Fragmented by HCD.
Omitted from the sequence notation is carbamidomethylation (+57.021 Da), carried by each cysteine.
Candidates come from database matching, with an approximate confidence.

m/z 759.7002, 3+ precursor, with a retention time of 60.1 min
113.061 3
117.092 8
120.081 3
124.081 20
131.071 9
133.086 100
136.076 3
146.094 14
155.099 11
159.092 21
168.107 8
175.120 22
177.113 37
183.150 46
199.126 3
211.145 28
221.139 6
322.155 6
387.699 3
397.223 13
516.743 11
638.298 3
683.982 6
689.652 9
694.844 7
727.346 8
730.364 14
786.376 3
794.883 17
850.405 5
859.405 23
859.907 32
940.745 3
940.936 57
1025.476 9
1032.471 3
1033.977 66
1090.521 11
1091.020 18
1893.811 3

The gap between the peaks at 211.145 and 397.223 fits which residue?
The gap comes to 186.078. The residue that fits is tryptophan (W), residue mass 186.079.

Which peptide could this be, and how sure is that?
PLWYEEALKDEEERAQDR
Posterior probability: 99%

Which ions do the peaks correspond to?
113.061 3 ?
117.092 8 ?
120.081 3 ?
124.081 20 ?
131.071 9 ?
133.086 100 ?
136.076 3 imm(Y)
146.094 14 ?
155.099 11 ?
159.092 21 imm(W)
168.107 8 ?
175.120 22 y1
177.113 37 ?
183.150 46 a2
199.126 3 ?
211.145 28 b2
221.139 6 ?
322.155 6 ?
387.699 3 y6^2
397.223 13 b3
516.743 11 y8^2
638.298 3 y10^2
683.982 6 ?
689.652 9 y16^3
694.844 7 y11^2
727.346 8 y17^3
730.364 14 y12^2
786.376 3 y13-NH3^2
794.883 17 y13^2
850.405 5 y14-H2O^2
859.405 23 y14^2
859.907 32 y14^2 M+1
940.745 3 ?
940.936 57 y15^2
1025.476 9 ?
1032.471 3 y8
1033.977 66 y16^2
1090.521 11 y17^2
1091.020 18 y17^2 M+1
1893.811 3 ?